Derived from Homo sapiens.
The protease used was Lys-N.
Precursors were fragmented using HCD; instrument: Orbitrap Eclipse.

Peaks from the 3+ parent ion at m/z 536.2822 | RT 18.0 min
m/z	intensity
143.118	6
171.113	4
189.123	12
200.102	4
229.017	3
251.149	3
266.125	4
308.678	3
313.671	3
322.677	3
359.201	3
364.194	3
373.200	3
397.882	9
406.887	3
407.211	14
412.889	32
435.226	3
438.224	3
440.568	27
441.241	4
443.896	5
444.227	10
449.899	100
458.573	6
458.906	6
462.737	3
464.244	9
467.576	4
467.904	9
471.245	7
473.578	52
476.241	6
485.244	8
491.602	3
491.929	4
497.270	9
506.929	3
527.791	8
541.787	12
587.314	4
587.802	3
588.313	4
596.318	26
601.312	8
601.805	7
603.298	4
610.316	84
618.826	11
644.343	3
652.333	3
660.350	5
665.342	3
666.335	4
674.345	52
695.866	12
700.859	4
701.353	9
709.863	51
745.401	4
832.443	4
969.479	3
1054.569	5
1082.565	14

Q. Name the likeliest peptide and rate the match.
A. {"KRGSNTTSHLHQAVA": "almost certain, 99%"}

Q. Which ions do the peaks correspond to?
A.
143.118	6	unassigned
171.113	4	y2-H2O
189.123	12	y2
200.102	4	int(QA)
229.017	3	unassigned
251.149	3	int(HL)
266.125	4	int(HQ)
308.678	3	unassigned
313.671	3	b6-H2O 2+
322.677	3	b6 2+
359.201	3	unassigned
364.194	3	b7-H2O 2+
373.200	3	b7 2+
397.882	9	unassigned
406.887	3	unassigned
407.211	14	unassigned
412.889	32	unassigned
435.226	3	unassigned
438.224	3	unassigned
440.568	27	unassigned
441.241	4	unassigned
443.896	5	unassigned
444.227	10	unassigned
449.899	100	unassigned
458.573	6	unassigned
458.906	6	unassigned
462.737	3	unassigned
464.244	9	unassigned
467.576	4	unassigned
467.904	9	unassigned
471.245	7	unassigned
473.578	52	unassigned
476.241	6	b9-H2O 2+
485.244	8	b9 2+
491.602	3	unassigned
491.929	4	unassigned
497.270	9	unassigned
506.929	3	unassigned
527.791	8	unassigned
541.787	12	b10 2+
587.314	4	unassigned
587.802	3	unassigned
588.313	4	unassigned
596.318	26	unassigned
601.312	8	b11-H2O 2+
601.805	7	b11-NH3 2+
603.298	4	unassigned
610.316	84	b11 2+
618.826	11	unassigned
644.343	3	b6
652.333	3	unassigned
660.350	5	unassigned
665.342	3	b12-H2O 2+
666.335	4	unassigned
674.345	52	b12 2+
695.866	12	unassigned
700.859	4	b13-H2O 2+
701.353	9	b13-NH3 2+
709.863	51	b13 2+
745.401	4	unassigned
832.443	4	unassigned
969.479	3	b9
1054.569	5	a10
1082.565	14	b10